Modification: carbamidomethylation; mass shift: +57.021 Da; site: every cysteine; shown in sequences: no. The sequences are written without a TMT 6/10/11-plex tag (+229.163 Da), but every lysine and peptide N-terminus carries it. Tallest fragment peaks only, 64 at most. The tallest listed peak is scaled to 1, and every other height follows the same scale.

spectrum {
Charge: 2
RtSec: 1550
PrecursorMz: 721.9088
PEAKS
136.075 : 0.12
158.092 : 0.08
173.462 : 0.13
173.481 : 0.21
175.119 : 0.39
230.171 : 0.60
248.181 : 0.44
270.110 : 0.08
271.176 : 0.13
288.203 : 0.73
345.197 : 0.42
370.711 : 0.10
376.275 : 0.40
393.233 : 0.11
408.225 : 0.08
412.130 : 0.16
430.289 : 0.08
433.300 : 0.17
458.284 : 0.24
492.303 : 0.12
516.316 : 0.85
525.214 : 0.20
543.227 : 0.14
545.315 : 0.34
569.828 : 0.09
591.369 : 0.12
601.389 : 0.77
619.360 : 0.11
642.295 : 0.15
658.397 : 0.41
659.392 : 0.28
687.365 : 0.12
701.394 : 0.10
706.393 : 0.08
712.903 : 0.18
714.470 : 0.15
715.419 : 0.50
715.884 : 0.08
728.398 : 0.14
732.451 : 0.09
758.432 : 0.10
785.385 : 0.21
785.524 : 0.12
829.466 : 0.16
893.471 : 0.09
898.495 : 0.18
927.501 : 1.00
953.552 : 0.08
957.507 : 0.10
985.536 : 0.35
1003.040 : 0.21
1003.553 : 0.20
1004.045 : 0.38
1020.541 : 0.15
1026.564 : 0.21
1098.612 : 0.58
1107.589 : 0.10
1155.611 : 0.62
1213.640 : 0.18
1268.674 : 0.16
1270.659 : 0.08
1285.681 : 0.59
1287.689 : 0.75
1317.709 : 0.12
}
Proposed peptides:
1. DLSLGPDVELR: near certain
Modifications: only the fixed ones
Molecular formula: C60[13C]4H108N15[15N]O21
From protein: SOUL heme-binding protein (CHLRE_06g299700v5, A0A2K3DQW1)
Location: 38-48
Organism: Chlamydomonas reinhardtii
Labelled peaks: 158.092 is y1-NH3, 175.119 is y1, 230.171 is cleaved tag, 270.110 is internal GPD, 271.176 is y2-NH3, 288.203 is y2, 345.197 is b1, 430.289 is a2, 458.284 is b2, 516.316 is y4, 545.315 is b3, 658.397 is b4, 712.903 is parent-H2O^2, 715.419 is b5, 728.398 is y6, 898.495 is y8, 927.501 is b7, 985.536 is y9, 1026.564 is b8, 1098.612 is y10, 1155.611 is b9, 1268.674 is b10

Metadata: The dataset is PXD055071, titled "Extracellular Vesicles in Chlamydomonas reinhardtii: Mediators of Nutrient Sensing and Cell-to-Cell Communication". In terms of species, the sample is from Chlamydomonas reinhardtii. Sample conditions: material: extracellular vesicles from culture medium. Proteolysis was carried out with trypsin. Fragment spectra were generated by HCD and measured on Orbitrap Fusion.